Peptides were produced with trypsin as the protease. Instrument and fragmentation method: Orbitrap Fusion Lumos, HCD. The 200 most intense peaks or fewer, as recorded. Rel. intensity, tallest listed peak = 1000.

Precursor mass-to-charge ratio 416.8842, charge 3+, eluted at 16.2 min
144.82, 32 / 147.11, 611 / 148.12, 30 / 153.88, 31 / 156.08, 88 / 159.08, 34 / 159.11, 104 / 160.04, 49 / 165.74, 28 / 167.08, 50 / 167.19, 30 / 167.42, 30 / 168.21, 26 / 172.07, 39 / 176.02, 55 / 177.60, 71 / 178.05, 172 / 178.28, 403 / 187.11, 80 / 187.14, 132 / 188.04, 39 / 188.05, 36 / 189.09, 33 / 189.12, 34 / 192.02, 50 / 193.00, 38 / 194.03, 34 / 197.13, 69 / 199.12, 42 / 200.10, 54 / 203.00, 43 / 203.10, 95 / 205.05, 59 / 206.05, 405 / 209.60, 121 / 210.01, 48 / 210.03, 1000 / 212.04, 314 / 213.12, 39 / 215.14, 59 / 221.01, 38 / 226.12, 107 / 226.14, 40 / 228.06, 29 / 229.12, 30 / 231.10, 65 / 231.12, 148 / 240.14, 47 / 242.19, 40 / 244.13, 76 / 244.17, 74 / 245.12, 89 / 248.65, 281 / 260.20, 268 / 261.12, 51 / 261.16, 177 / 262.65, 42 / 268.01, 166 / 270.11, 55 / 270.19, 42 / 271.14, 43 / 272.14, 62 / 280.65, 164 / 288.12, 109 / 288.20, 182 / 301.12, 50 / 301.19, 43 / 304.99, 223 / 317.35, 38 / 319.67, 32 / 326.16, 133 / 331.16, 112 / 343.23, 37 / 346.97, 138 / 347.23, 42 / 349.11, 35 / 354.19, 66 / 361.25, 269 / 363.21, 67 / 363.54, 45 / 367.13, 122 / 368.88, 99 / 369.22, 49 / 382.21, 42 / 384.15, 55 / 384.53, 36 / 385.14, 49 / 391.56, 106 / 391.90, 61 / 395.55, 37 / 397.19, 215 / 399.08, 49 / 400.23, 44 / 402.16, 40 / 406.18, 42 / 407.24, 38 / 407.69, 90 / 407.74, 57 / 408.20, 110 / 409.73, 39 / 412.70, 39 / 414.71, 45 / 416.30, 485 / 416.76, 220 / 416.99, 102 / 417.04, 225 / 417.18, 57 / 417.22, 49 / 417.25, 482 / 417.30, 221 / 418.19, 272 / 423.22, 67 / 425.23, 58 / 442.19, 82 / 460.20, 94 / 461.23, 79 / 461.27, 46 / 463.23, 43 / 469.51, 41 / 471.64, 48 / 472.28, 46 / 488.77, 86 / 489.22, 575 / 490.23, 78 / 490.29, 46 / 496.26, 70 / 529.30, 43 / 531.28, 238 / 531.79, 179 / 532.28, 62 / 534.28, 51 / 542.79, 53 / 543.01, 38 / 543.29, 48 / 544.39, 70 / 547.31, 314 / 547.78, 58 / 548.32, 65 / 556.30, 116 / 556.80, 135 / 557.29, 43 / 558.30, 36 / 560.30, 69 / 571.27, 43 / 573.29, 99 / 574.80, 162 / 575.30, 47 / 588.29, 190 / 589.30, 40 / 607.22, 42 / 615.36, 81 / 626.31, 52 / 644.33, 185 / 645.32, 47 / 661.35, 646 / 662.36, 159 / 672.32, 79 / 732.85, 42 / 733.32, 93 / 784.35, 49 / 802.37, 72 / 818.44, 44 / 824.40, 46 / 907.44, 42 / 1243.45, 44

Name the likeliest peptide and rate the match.
1) M(+15.99)NRAVNGETLK (firm, 99%)

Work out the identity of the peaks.
147.11 → y1+
260.20 → y2+
361.25 → y3+
490.29 → y4+
547.31 → y5+
661.35 → y6+
209.60 → b3++
489.22 → b4+
245.12 → b4++
588.29 → b5+
242.19 → y2-H2O+
343.23 → y3-H2O+
472.28 → y4-H2O+
529.30 → y5-H2O+
644.33 → y6-NH3+
542.79 → y10-NH3++
354.19 → b3-CH4SO+
425.23 → b4-CH4SO+
571.27 → b5-NH3+
824.40 → b8-CH4SO+
461.23 → a4+
560.30 → a5+
395.55 → p-CH4SO+++
270.11 → internal GET-H2O
271.14 → internal VNG
288.12 → internal GET
301.12 → internal NGE
402.16 → internal NGET
148.12 → y1+ M+1
490.23 → b4+ M+1
543.29 → y10-NH3++ M+1
548.32 → y5+ M+1
589.30 → b5+ M+1
645.32 → y6-NH3+ M+1
662.36 → y6+ M+1